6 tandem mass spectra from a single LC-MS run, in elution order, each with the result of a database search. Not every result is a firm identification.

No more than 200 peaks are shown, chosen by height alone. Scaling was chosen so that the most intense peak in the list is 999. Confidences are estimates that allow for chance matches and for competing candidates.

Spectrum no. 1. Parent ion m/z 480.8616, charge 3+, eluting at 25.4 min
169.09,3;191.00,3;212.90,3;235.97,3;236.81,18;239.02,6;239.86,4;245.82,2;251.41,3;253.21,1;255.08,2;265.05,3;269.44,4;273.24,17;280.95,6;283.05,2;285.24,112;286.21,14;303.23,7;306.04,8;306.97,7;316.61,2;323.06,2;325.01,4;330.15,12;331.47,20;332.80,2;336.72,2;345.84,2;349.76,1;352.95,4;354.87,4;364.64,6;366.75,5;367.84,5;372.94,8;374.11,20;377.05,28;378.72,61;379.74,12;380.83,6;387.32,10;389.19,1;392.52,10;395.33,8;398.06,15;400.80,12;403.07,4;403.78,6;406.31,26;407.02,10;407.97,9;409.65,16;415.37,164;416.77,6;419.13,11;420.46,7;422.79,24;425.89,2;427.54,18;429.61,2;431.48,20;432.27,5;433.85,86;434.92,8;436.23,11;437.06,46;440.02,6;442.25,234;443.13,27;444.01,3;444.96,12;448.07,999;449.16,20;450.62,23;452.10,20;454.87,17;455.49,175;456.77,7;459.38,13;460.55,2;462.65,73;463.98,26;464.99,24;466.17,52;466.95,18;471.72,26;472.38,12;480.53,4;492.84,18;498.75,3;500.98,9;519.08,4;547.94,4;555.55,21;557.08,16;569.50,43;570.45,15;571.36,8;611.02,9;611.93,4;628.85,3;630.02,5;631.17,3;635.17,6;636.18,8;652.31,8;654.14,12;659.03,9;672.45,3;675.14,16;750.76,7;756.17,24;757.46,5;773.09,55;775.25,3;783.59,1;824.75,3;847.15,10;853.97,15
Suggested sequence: S(+79.97)YAEKPDEIT(+79.97)K
Certainty: 80%
Alternative assignments: SY(+79.97)AEKPDEIT(+79.97)K, 15%
The peaks do not settle the modification site.
Protein match: Glucose-induced degradation protein 8 homolog (Gid8, Q9D7M1)
Peak assignments for the leading candidate:
y7^2 455.49
b6 756.17
b6^2 378.72
b8-H3PO4^2 452.10
parent-H3PO4^3 448.07

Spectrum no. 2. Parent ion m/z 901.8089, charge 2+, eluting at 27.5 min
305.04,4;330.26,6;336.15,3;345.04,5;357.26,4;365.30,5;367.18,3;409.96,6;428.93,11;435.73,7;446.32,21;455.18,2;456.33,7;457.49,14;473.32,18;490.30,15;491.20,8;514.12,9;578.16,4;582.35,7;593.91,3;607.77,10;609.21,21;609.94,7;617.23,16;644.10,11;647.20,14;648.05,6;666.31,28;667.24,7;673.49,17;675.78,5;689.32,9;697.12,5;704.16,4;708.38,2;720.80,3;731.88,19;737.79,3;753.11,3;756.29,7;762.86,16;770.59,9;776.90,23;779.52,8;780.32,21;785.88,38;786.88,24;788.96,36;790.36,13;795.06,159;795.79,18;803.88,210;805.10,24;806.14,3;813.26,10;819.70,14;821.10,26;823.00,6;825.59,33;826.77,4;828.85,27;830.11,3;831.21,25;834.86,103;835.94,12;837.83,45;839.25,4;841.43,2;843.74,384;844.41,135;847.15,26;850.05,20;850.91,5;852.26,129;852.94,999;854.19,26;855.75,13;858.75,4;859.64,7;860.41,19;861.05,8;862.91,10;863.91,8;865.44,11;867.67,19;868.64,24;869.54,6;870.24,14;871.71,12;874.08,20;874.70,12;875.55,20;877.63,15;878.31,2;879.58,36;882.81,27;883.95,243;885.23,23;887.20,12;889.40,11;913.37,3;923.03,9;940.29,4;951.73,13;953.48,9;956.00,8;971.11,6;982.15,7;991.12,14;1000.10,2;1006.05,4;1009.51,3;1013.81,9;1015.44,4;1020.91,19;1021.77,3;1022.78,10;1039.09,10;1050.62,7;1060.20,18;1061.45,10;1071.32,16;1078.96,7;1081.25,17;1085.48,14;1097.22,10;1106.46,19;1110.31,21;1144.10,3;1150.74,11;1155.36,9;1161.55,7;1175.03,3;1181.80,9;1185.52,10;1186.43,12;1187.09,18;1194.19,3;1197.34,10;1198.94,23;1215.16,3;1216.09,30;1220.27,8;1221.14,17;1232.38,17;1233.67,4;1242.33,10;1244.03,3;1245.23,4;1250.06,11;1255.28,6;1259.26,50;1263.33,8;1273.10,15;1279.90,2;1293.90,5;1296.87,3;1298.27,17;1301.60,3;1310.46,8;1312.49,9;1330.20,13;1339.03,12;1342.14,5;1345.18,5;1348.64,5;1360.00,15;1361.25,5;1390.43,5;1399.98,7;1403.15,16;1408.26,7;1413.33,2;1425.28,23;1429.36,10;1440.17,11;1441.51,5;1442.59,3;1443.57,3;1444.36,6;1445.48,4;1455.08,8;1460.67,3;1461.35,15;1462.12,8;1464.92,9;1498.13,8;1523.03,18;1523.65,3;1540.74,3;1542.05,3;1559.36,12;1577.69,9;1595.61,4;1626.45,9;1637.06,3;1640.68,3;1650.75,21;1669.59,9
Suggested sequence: GADNDGSGS(+79.97)ES(+79.97)GYTTPK
Certainty: 55%
Alternative assignments: GADNDGS(+79.97)GS(+79.97)ESGYTTPK, 25%; GADNDGS(+79.97)GSES(+79.97)GYTTPK, 15%
The peaks do not settle the modification site.
Protein match: FMR1-interacting protein NUFIP2 (Nufip2, Q5F2E7)
Peak assignments for the leading candidate:
y4 446.32
y5 +Y 609.21
y6 +G 666.31
y14^2 780.32
y15^2 +D 837.83
y15-H3PO4^2 788.96
b13-H3PO4 1259.26
parent-H3PO4^2 852.94
y6+i 667.24

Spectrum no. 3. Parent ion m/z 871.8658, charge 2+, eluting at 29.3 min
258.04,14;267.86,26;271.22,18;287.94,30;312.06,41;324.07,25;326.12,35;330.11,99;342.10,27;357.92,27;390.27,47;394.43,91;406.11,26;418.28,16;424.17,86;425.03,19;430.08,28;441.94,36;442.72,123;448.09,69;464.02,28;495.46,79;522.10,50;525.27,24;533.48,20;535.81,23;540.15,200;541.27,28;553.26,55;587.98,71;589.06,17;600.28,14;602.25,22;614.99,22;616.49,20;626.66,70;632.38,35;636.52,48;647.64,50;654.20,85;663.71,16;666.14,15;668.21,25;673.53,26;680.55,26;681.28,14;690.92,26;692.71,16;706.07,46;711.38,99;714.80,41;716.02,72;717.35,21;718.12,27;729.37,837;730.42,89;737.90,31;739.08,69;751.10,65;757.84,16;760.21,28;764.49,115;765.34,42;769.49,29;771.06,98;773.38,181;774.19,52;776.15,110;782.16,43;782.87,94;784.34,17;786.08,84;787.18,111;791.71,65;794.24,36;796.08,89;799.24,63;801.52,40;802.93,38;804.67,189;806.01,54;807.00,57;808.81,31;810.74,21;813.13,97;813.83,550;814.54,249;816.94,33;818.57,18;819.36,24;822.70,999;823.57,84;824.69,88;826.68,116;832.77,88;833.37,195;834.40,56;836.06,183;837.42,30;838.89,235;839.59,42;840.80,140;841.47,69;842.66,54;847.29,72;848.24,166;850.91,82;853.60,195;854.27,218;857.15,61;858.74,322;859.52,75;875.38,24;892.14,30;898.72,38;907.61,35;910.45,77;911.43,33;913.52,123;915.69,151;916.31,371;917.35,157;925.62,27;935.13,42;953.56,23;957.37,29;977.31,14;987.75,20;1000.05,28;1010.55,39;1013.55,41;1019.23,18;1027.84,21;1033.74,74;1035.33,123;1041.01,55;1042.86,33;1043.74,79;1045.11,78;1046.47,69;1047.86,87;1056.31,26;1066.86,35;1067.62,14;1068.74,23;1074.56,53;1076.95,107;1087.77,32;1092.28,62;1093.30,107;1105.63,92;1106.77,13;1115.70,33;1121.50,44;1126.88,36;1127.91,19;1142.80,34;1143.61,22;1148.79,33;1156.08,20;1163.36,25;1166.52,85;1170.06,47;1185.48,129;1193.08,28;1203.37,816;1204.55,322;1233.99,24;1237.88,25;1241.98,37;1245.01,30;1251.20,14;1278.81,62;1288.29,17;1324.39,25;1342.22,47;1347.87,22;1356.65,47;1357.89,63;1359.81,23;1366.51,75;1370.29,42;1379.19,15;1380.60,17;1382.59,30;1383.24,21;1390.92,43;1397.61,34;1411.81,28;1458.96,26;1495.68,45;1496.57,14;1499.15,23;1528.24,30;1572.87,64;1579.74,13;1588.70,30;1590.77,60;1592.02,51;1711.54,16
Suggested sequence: T(+79.97)PSSSPPVT(+79.97)PPASETK
Certainty: 50%
Alternative assignments: TPS(+79.97)SSPPVT(+79.97)PPASETK, 25%; TPSSS(+79.97)PPVT(+79.97)PPASETK, 5%; T(+79.97)PSSSPPVTPPAS(+79.97)ETK, 5%
The peaks do not settle the modification site.
Protein match: Denticleless protein homolog (Dtl, Q3TLR7)
Peak assignments for the leading candidate:
y6 632.38
y7 +P 729.37
y8 +T(+79.97) 910.45
y11 +PPV 1203.37
b5 540.15
b8 +PPV 833.37
b13 1366.51
b14 +E 1495.68
y7-H2O 711.38
y11-H3PO4 1105.63
y11-H2O 1185.48
b5-H2O 522.10
b9-H3PO4 916.31
b10-H3PO4 1013.55
b10-H2O 1093.30
b14-H3PO4 1397.61
parent-H3PO4^2 822.70
b5+i 541.27
y7+i 730.42
b8+i 834.40
b9-H3PO4+i 917.35
y11-H3PO4+i 1106.77
y11+i 1204.55
b14+i 1496.57

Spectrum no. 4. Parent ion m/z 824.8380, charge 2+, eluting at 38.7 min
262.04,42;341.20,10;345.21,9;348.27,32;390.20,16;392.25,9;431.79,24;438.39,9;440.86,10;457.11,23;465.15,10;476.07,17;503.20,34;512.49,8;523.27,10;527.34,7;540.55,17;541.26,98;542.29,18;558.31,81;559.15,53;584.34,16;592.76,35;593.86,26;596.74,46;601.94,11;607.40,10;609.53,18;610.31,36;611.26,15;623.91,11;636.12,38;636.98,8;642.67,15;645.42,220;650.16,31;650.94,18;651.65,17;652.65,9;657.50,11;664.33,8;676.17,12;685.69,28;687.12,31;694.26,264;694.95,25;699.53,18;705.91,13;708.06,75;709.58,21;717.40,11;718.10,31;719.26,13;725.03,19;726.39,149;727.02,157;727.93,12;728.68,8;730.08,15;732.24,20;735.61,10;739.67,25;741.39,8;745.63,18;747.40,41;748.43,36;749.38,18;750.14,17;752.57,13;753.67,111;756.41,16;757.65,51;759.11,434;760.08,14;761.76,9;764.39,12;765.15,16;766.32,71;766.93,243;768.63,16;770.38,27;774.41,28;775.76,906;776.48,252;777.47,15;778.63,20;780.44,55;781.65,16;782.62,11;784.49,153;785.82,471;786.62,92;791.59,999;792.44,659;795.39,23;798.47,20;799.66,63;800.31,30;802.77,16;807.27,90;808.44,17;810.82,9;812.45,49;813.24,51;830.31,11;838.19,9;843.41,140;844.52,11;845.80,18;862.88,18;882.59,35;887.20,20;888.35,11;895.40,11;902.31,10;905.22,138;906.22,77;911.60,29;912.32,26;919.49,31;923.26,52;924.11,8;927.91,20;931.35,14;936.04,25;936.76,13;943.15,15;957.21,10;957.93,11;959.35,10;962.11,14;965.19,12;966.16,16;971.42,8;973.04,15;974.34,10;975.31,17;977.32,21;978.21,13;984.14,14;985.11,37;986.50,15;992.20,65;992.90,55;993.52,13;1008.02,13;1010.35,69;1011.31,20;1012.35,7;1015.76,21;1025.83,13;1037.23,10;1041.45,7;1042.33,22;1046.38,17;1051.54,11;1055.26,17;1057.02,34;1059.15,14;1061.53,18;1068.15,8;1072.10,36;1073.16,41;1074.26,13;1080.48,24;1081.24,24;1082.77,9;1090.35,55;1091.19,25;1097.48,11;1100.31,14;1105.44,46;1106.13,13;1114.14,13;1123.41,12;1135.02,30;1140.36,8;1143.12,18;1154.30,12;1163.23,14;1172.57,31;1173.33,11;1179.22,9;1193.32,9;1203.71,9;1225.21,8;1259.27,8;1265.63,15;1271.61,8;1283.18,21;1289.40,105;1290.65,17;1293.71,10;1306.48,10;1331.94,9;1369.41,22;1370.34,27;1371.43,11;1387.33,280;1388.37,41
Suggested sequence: TC(+57.02)PSLS(+79.97)PTS(+79.97)PLSNK
Certainty: 50%
Alternative assignments: TC(+57.02)PSLS(+79.97)PT(+79.97)SPLSNK, 40%
The peaks do not settle the modification site.
Protein match: E3 SUMO-protein ligase PIAS1 (Pias1, O88907)
Peak assignments for the leading candidate:
y3 +SNK 348.27
y5 +PL 558.31
y8 +PTS(+79.97) 923.26
y12 1387.33
y12^2 694.26
b2 +TC(+57.02) 262.04
b6 726.39
y10-H3PO4 1105.44
y12-H3PO4 1289.40
y12-H3PO4^2 645.42
b5-H2O or y5-NH3 541.26
parent-H3PO4^2 775.76
y8+i 924.11

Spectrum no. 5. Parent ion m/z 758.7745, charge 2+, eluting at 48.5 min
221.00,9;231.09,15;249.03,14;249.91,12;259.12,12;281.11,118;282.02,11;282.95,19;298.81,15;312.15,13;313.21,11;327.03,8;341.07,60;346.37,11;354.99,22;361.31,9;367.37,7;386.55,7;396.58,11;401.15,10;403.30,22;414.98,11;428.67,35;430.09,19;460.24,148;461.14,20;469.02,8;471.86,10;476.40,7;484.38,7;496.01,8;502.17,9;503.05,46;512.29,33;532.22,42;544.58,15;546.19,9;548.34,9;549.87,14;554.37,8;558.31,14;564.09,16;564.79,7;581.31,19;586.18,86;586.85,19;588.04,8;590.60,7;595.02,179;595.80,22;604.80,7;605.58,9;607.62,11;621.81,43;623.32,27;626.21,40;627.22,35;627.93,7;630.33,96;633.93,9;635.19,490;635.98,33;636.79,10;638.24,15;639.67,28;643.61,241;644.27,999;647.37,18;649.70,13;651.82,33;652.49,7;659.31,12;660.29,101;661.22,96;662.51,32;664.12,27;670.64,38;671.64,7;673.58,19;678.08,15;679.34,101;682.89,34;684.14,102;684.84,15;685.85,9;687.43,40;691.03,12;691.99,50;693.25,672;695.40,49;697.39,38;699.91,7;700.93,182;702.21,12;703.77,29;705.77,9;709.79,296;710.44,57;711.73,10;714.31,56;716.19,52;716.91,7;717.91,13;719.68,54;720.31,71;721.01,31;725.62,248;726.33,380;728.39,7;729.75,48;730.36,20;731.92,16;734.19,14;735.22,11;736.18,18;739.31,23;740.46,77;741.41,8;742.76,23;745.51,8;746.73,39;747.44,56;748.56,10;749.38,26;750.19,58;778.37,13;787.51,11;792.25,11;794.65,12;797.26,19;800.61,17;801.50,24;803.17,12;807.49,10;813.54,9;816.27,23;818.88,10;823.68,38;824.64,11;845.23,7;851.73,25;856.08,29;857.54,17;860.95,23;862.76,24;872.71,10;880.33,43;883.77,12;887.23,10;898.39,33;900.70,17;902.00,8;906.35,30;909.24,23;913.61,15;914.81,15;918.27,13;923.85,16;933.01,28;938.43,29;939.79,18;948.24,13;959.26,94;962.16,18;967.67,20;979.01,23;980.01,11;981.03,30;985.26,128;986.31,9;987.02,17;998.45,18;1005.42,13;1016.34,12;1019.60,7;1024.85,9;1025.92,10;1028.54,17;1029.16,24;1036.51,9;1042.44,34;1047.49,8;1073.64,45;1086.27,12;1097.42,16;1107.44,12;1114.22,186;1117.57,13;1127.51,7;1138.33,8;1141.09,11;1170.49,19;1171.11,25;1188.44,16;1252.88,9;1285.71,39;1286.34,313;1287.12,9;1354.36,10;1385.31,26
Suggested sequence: RS(+79.97)SFS(+79.97)MEEGDVL
Certainty: 55%
Alternative assignments: RSS(+79.97)FS(+79.97)MEEGDVL, 45%
The peaks do not settle the modification site.
Protein match: Transcription factor EB (Tfeb, Q9R210)
Peak assignments for the leading candidate:
y4 403.30
y5 +E 532.22
y6 +E 661.22
y8 +S(+79.97)M 959.26
b7 985.26
b8 +E 1114.22
b9^2 +G 586.18
b10 +D 1286.34
b10^2 643.61
b11 +V 1385.31
b11^2 693.25
b4-H3PO4 460.24
b5-H3PO4 627.22
b10-H3PO4^2 595.02
b11-H3PO4^2 644.27
b11-H2O^2 684.14
parent-H3PO4^2 709.79
b4-H3PO4+i 461.14
b7+i 986.31

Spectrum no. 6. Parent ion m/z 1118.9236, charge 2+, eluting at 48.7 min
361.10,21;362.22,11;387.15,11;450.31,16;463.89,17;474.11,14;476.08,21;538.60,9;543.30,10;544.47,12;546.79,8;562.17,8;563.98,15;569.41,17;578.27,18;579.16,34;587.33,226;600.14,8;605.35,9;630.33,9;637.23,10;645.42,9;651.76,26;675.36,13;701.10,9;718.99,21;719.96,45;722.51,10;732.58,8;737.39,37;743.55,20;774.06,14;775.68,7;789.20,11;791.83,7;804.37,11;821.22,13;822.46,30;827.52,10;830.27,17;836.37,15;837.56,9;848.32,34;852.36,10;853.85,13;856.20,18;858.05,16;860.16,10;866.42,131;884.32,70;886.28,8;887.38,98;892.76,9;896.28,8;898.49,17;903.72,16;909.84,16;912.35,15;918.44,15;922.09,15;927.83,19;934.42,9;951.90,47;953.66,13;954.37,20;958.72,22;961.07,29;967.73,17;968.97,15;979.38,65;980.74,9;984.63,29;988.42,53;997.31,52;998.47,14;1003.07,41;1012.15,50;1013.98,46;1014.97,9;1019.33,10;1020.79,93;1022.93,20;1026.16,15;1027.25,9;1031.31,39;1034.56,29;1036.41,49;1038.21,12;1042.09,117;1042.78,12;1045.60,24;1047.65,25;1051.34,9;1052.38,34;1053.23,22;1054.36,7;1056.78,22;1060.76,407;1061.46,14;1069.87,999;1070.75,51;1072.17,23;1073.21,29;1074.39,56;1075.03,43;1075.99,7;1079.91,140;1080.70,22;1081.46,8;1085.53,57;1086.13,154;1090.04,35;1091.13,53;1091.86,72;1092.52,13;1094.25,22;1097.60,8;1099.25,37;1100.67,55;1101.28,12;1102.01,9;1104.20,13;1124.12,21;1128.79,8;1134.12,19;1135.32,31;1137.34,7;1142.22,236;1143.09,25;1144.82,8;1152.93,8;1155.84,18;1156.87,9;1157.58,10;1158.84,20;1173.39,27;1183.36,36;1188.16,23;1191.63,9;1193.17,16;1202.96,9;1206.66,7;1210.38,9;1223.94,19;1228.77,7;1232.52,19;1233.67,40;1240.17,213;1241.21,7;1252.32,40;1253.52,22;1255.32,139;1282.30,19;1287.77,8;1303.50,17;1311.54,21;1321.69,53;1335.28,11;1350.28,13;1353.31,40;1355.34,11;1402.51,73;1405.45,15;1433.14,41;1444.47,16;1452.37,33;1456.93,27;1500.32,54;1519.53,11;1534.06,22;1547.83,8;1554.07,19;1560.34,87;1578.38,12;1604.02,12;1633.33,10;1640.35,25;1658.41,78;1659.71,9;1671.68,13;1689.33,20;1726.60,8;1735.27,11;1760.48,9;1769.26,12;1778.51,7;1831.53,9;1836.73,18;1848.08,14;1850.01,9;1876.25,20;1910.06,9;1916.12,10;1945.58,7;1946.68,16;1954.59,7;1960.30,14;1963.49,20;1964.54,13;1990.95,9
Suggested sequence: SSQFEGTFLGS(+79.97)ES(+79.97)DEDSVR
Certainty: 90%
Alternative assignments: SSQFEGTFLGS(+79.97)ESDEDS(+79.97)VR, 5%
The peaks do not settle the modification site.
Modified residues: phosphorylation on S11 and phosphorylation on S13; Protein match: Histone-lysine N-methyltransferase SETD2 (Setd2, E9Q5F9)
Peak assignments for the leading candidate:
y3 +SVR 361.10
y4 +D 476.08
y7 +S(+79.97)DE 887.38
y9 +S(+79.97)E 1183.36
y10 +G 1240.17
y11 +L 1353.31
y14 +GTF 1658.41
b5 579.16
b8 +GTF 884.32
b9 +L 997.31
y10-H3PO4 1142.22
y11-H3PO4 1255.32
y12-H3PO4 1402.51
y14-H3PO4 1560.34
y14-H2O 1640.35
b7-H2O 718.99
b8-H2O 866.42
b9-H2O 979.38
b10-H2O 1036.41
b12-H3PO4 1252.32
parent-H3PO4^2 1069.87
b9+i 998.47
y10-H3PO4+i 1143.09
y10+i 1241.21

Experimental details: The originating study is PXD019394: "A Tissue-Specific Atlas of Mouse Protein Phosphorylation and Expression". The biological source of the sample is Mus musculus. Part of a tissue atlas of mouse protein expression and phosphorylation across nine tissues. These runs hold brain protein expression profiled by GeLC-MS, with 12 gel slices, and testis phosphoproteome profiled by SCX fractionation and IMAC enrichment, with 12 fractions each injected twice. The protease used was trypsin. Acquisition details: instrument LTQ Orbitrap, fragmentation CID. MS2 resolution: low (0.5 m/z tolerance).